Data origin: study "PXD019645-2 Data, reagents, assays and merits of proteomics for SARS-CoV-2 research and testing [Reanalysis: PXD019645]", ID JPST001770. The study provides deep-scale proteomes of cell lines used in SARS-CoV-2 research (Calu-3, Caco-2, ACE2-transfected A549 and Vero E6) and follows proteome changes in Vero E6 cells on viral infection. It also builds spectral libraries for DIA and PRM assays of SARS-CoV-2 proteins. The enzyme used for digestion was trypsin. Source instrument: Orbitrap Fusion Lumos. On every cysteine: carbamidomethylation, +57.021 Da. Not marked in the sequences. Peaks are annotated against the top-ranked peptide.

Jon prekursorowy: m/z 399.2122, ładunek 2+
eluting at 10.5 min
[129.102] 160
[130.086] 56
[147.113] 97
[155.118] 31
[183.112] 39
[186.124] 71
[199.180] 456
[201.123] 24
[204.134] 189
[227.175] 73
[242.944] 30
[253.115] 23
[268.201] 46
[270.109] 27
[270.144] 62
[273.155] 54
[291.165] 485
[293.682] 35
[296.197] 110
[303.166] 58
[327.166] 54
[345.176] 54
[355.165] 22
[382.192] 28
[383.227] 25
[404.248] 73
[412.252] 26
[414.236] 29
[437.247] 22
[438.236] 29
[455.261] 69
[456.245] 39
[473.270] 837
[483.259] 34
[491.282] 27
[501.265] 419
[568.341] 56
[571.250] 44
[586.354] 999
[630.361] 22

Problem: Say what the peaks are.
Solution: y_1+ +K = 147.11 | y_2+ +G = 204.13 | y_3+ +S = 291.17 | y_4+ +F = 438.24 | b_3+ +KSS = 303.17 | y_1-H2O+ = 129.10 | y_1-NH3+ = 130.09 | y_2-H2O+ = 186.12 | y_3-H2O+ = 273.16

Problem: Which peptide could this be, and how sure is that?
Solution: KSSGFSGK
How sure: firm, 98%

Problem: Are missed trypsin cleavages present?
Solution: Cleavage did not occur after K1; the total is 1.